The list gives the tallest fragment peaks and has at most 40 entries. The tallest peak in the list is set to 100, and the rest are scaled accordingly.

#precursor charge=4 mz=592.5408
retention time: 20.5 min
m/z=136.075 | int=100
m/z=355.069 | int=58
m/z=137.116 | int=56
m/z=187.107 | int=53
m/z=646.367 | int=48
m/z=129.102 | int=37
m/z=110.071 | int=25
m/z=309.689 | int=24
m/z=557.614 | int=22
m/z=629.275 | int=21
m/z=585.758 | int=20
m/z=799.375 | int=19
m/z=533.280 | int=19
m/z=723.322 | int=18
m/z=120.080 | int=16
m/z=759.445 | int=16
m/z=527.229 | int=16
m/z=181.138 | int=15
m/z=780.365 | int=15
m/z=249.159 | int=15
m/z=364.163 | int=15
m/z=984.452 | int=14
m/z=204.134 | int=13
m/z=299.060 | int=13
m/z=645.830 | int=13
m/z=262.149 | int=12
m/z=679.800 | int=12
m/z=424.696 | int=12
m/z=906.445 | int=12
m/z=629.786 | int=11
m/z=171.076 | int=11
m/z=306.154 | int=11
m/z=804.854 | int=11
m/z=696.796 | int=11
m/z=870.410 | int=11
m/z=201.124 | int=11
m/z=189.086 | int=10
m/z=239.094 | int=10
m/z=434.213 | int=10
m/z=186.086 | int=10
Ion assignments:
mz,ion
204.134,y2 +GK
364.163,y3 +C[Carbamidomethyl]
527.229,y4 +Y
799.375,y7 +SGK
870.410,y8 +A
984.452,y9 +N
585.758,y11^2+ +GE
629.275,y12^2+ +S
679.800,y13^2+ +T
723.322,y14^2+ +S
804.854,y15^2+ +Y
646.367,b6
759.445,b7 +L
129.102,y1-H2O
187.107,y2-NH3
171.076,int(ST-H2O)
186.086,int(NA)
189.086,int(ST)
306.154,int(PAH)
434.213,int(PAHQ)
533.280,int(PAHQV)
110.071,imm H
136.075,imm Y
Candidates:
* IPAHQVLYSTSGENASGKYC[Carbamidomethyl]GK (firm)
Modified residues: carbamidomethylation on C20; Formula: C102H159N29O34S; Matched intensity: 62%; Protein: Myoferlin (MYOF, Q9NZM1); Protein's organism: Homo sapiens; Measured neutral mass: 2366.134 Da; Residues whose order the peaks leave open: I1-V6, G12-E13, S16-K18, G21-K22

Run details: In terms of species, the sample is from Homo sapiens. Sample details: material: primary proximal tubular epithelial cells; method: SILAC spike-in (heavy reference), Q Exactive. Which fragmentation method? HCD.